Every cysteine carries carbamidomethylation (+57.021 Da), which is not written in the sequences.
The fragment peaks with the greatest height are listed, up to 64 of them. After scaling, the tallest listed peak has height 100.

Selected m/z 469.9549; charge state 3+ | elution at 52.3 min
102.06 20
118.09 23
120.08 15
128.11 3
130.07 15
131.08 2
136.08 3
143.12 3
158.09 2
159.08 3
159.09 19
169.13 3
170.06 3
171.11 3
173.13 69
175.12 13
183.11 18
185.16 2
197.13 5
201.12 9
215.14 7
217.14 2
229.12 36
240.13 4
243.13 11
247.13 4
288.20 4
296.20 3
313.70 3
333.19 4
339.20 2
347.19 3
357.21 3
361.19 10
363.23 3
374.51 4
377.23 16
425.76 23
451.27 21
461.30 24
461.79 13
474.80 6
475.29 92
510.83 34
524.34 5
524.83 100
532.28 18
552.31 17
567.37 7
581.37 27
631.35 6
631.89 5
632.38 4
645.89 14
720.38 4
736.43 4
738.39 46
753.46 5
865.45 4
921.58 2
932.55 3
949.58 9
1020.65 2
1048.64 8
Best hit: RRPMIVPVVLEV
Estimated probability: 0.99
Alternatives: -
Elemental formula: C64H114N18O15S; Mass error: -0.2 ppm; Intensity explained: 49%; Source protein: Ribonuclease J (rnj, Q0RDU7); Precursor neutral mass: 1406.843 Da; Residues whose order the peaks leave open: R1-V6
Assignments:
m/z 102.06: E immonium
m/z 118.09: y1
m/z 169.13: int. VP-CO
m/z 197.13: int. VP
m/z 215.14: int. LE-CO
m/z 229.12: y2-H2O
m/z 243.13: int. LE
m/z 247.13: y2
m/z 296.20: int. VPV
m/z 377.23: b6²⁺
m/z 425.76: b7²⁺
m/z 475.29: b8²⁺
m/z 524.83: b9²⁺
m/z 581.37: b10²⁺
m/z 645.89: b11²⁺
m/z 736.43: b6-NH3
m/z 753.46: b6
m/z 921.58: a8
m/z 932.55: b8-NH3
m/z 949.58: b8
m/z 1020.65: a9
m/z 1048.64: b9
Likely co-fragmented peptide: ASVVALSFVAQSAR (3+, m/z 469.26): b2 159.08, y1 175.12, y3 333.19, y5 532.28, y6 631.35, y8 865.45

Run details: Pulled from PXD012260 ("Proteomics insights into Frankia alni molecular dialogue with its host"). The sample is from Frankia alni ACN14a. Sample conditions: strain: ACN14a. Peptides were produced with trypsin as the protease. MS used: Q Exactive.